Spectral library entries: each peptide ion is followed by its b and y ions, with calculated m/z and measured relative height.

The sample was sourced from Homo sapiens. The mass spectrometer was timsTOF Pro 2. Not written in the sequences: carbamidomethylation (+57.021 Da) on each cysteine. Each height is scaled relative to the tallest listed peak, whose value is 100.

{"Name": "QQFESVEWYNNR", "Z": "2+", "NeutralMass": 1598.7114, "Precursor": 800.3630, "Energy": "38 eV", "peak_mz": [257.124, 403.205, 404.193, 566.268, 620.267, 719.336, 752.347, 848.378, 881.390, 980.458, 1034.458, 1067.490, 1196.533, 1197.521], "RelativeIntensity": [35, 56, 86, 78, 13, 43, 94, 62, 100, 49, 64, 50, 47, 54], "annotation": ["b2+", "y3+", "b3+", "y4+", "b5+", "b6+", "y5+", "b7+", "y6+", "y7+", "b8+", "y8+", "y9+", "b9+"]}

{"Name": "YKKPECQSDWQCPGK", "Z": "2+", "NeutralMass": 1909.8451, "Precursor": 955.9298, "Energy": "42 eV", "peak_mz": [420.261, 461.218, 589.276, 934.445, 977.415], "RelativeIntensity": [54, 100, 47, 25, 62], "annotation": ["b3+", "y4+", "y5+", "b7+", "y8+"]}

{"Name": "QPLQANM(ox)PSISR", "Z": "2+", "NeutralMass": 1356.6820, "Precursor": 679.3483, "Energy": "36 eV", "peak_mz": [262.151, 339.203, 462.267, 559.320, 706.355, 820.398, 891.435, 1132.578], "RelativeIntensity": [92, 45, 60, 55, 100, 76, 78, 22], "annotation": ["y2+", "b3+", "y4+", "y5+", "y6+", "y7+", "y8+", "y10+"]}

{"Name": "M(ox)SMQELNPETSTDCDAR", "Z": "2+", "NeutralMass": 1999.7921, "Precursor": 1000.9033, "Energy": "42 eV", "peak_mz": [366.115, 521.214, 623.216, 736.300, 737.288, 824.320, 850.343, 925.368, 1054.411, 1151.463, 1265.506], "RelativeIntensity": [44, 100, 48, 66, 45, 77, 60, 60, 44, 48, 33], "annotation": ["b3+", "y4+", "b5+", "b6+", "y6+", "y7+", "b7+", "y8+", "y9+", "y10+", "y11+"]}

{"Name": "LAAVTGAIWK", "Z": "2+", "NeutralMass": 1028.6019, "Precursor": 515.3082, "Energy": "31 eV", "peak_mz": [446.276, 574.335, 675.382, 774.451, 845.488, 916.525], "RelativeIntensity": [68, 61, 100, 93, 70, 79], "annotation": ["y3+", "y5+", "y6+", "y7+", "y8+", "y9+"]}

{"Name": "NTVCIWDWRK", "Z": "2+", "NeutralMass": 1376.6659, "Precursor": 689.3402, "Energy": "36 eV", "peak_mz": [216.098, 315.166, 475.197, 588.281, 604.320, 790.399, 903.484, 1063.514], "RelativeIntensity": [25, 100, 36, 42, 71, 26, 46, 31], "annotation": ["b2+", "b3+", "b4+", "b5+", "y4+", "y5+", "y6+", "y7+"]}

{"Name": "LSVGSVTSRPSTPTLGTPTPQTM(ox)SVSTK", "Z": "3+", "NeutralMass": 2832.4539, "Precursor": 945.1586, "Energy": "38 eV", "peak_mz": [335.193, 444.245, 444.251, 497.747, 521.293, 543.314, 586.817, 596.798, 644.361, 647.321, 675.832, 685.867, 731.393, 742.409, 770.920, 821.444, 831.424, 869.970, 887.495, 920.494, 973.991, 994.487, 1033.050, 1095.535, 1095.557, 1146.081, 1172.627, 1192.588, 1195.615, 1239.131, 1250.142, 1267.642, 1317.176, 1344.182, 1350.657, 1483.812, 1641.881], "RelativeIntensity": [47, 89, 49, 95, 50, 57, 78, 85, 24, 79, 96, 58, 88, 46, 82, 100, 52, 46, 43, 76, 65, 61, 65, 29, 58, 60, 43, 33, 30, 68, 39, 37, 65, 27, 24, 40, 35], "annotation": ["y3+", "b5+", "b9++", "y9++", "y5+", "b6+", "b12++", "y11++", "b7+", "y12++", "y13++", "b14++", "b8+", "b15++", "b16++", "b17++", "y16++", "b18++", "b9+", "b19++", "y19++", "y9+", "b21++", "y10+", "y21++", "y22++", "b12+", "y11+", "y23++", "y24++", "b25++", "y25++", "y26++", "b27++", "y13+", "b15+", "b17+"]}

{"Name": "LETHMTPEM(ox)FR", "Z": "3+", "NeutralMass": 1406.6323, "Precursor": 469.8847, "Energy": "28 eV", "peak_mz": [322.187, 348.163, 398.687, 469.223, 481.241, 532.736, 583.260, 598.265, 612.281, 647.781, 695.318, 713.329, 796.366, 927.406], "RelativeIntensity": [29, 100, 61, 72, 65, 67, 51, 50, 32, 72, 64, 63, 49, 47], "annotation": ["y2+", "y5++", "y6++", "y3+", "b4+", "y8++", "y9++", "y4+", "b5+", "y10++", "y5+", "b6+", "y6+", "y7+"]}

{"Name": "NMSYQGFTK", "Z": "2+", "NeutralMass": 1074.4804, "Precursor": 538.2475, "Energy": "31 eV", "peak_mz": [395.229, 452.250, 496.186, 580.309, 743.372, 828.334, 830.404, 929.382, 961.445], "RelativeIntensity": [69, 36, 53, 95, 40, 40, 100, 53, 71], "annotation": ["y3+", "y4+", "b4+", "y5+", "y6+", "b7+", "y7+", "b8+", "y8+"]}

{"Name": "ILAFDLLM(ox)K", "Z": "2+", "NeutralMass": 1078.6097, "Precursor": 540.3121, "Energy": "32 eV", "peak_mz": [294.148, 407.232, 560.308, 635.343, 673.392, 782.412, 853.449, 966.533], "RelativeIntensity": [64, 36, 17, 100, 30, 30, 19, 31], "annotation": ["y2+", "y3+", "b5+", "y5+", "b6+", "y6+", "y7+", "y8+"]}

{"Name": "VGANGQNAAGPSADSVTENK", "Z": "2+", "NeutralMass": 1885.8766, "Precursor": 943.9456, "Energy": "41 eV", "peak_mz": [261.156, 491.246, 641.300, 677.346, 1047.495, 1104.517, 1175.554, 1360.634], "RelativeIntensity": [100, 73, 34, 38, 36, 41, 50, 48], "annotation": ["y2+", "y4+", "b7+", "y6+", "y10+", "y11+", "y12+", "y14+"]}